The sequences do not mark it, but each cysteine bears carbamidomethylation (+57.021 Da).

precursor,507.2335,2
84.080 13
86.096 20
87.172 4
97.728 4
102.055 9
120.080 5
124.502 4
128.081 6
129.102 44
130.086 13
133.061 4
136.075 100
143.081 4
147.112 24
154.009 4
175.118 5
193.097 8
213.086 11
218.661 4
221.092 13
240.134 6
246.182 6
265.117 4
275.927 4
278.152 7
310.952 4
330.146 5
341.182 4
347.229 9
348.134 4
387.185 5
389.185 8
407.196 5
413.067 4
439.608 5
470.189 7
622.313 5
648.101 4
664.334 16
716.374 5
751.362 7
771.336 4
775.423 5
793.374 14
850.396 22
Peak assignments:
Y immonium	136.08
y1-H2O+	129.10
y1+	147.11
y8+	850.40
y6+	664.33
y7+	793.37
y1-NH3+	130.09
b2+	221.09
K-NH3 immonium	84.08
E immonium	102.06
a2+	193.10
y3-H2O+	389.19
y2+	278.15
EGTV internal	387.19
y3+	407.20
Hits:
#1 YGEGTVEMK	firm
Theoretical neutral mass: 1012.4535 Da
Explained intensity: 65%
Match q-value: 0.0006
Protein: Peptidase T (pepT, A0A2A6EH26)
Organism: Prevotella intermedia

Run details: Origin (species): Prevotella intermedia ATCC 25611 = DSM 20706. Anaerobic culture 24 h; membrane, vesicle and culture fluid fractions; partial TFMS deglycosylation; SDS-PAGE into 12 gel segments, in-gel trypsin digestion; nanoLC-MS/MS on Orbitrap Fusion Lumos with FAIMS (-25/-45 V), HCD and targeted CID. Digestion protease: trypsin. Instrument | Orbitrap Fusion Lumos.